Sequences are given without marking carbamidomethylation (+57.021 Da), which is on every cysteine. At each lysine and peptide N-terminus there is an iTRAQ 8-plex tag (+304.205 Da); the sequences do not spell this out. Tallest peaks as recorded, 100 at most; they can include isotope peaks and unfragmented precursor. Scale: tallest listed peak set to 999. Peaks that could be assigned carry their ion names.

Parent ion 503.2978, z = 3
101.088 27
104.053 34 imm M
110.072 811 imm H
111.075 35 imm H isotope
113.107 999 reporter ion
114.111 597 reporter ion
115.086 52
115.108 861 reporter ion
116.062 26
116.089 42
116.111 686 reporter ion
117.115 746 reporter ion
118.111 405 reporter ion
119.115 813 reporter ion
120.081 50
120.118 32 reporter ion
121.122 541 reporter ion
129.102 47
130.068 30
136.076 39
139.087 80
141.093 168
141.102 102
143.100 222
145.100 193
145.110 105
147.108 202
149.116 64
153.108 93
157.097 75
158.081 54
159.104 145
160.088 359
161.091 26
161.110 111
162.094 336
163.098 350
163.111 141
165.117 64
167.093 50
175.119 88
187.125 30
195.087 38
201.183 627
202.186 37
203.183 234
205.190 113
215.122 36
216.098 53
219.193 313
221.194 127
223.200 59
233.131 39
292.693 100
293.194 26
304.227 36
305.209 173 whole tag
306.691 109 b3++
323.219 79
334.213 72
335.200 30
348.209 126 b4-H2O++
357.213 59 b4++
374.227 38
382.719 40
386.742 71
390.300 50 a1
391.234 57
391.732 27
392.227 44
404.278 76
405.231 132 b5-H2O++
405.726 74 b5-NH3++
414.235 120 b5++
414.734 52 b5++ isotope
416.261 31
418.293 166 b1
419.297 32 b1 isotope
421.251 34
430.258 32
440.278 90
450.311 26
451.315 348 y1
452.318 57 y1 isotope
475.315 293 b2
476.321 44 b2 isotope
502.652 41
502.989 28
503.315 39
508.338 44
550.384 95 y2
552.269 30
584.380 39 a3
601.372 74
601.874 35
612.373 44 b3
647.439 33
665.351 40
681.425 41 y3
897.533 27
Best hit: IGHTNMVK
Chance of being right: 99%
Close rivals: none close
Modified residues: only the fixed ones
Theoretical neutral mass: 1506.8802 Da
Bond coverage: 7 of 7
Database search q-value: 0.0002
From protein: Ankyrin-1 (ANK1, P16157)
Position in protein: 480-487
Neutral mass: 1506.872 Da
Order taken from the database: none

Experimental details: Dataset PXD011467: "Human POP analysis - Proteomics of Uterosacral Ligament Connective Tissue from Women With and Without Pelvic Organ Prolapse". The material is from Homo sapiens. The study looks for proteins that differ in uterosacral ligament connective tissue between women with pelvic organ prolapse and control women. Tissue from four prolapse patients and four controls was labelled with iTRAQ, and the labelled samples were pooled and analysed together; candidates were checked by western blot. Conditions of this sample: material: uterosacral ligament connective tissue. The protein sample was treated with trypsin for digestion. Spectrometer: Q Exactive.